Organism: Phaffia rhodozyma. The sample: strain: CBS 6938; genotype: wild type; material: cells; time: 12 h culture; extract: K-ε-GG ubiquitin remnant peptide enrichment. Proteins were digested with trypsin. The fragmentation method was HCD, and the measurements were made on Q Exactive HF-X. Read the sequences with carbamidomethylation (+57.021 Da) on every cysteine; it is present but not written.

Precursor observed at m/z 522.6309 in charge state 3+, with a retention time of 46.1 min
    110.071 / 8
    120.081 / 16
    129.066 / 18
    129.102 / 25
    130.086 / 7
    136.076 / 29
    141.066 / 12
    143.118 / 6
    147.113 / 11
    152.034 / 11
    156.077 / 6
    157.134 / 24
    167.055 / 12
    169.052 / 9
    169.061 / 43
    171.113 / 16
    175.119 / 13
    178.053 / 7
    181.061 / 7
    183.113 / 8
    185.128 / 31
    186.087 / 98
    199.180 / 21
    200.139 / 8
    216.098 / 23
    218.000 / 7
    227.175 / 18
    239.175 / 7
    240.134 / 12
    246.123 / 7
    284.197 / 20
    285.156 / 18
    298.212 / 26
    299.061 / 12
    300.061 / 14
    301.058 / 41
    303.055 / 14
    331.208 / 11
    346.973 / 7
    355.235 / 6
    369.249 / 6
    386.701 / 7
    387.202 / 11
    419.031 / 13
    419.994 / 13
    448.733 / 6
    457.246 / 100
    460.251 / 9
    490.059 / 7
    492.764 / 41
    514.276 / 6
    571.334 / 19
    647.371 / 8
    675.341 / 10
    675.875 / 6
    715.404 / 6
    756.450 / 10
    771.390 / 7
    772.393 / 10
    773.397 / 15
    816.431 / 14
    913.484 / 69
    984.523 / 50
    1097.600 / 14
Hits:
* GQVALIAPNK[+114.0429]EGVR (high)
PTMs: a diglycine remnant of ubiquitin on K10
Calculated monoisotopic mass: 1564.8685 Da
Matched intensity: 57%
Backbone bonds with an ion: 9 of 13
Peak annotations:
143.12  int VA-CO
157.13  int AL-CO
169.06  b2-NH3
171.11  int VA
175.12  y1
185.13  int AL
186.09  b2
199.18  int LI-CO
227.18  int LI
284.20  int VAL
285.16  b3
298.21  int ALI
331.21  y3
369.25  int ALIA
448.73  y7-NH3++
457.25  y7++
460.25  y4
492.76  y8++
816.43  y6
913.48  y7
984.52  y8
1097.60  y9